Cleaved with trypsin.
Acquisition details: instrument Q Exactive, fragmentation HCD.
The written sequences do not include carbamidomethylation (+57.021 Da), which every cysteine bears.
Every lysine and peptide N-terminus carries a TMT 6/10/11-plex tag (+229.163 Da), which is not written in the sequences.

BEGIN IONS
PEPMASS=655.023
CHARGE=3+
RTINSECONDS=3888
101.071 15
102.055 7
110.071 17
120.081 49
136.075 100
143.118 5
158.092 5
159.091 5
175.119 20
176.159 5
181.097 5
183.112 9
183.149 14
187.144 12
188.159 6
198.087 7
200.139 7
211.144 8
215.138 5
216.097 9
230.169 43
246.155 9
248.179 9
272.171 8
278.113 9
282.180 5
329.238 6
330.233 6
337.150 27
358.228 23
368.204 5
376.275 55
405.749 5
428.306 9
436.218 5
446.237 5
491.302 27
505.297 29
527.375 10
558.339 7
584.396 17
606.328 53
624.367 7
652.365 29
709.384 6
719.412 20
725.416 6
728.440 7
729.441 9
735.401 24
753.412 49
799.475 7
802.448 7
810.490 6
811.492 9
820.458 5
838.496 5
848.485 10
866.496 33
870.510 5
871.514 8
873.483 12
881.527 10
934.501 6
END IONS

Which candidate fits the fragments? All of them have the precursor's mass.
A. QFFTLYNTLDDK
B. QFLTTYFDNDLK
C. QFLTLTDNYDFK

A = QFFTLYNTLDDK. Compare the matched b and y ions: 12 for A, 3 for B and 3 for C.

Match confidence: 0.99
Fragment assignments:
376.28  y1
491.30  y2
246.16  y2^2
606.33  y3
719.41  y4
820.46  y5
934.50  y6
358.23  b1
505.30  b2
652.37  b3
753.41  b4
866.50  b5
802.45  y5-H2O
735.40  b4-H2O
848.49  b5-H2O
330.23  a1
624.37  a3
725.42  a4
838.50  a5
187.14  internal TL-CO
198.09  internal NT-H2O
215.14  internal TL
216.10  internal NT
278.11  internal YN
101.07  immonium Q
120.08  immonium F
136.08  immonium Y
230.17  tag ion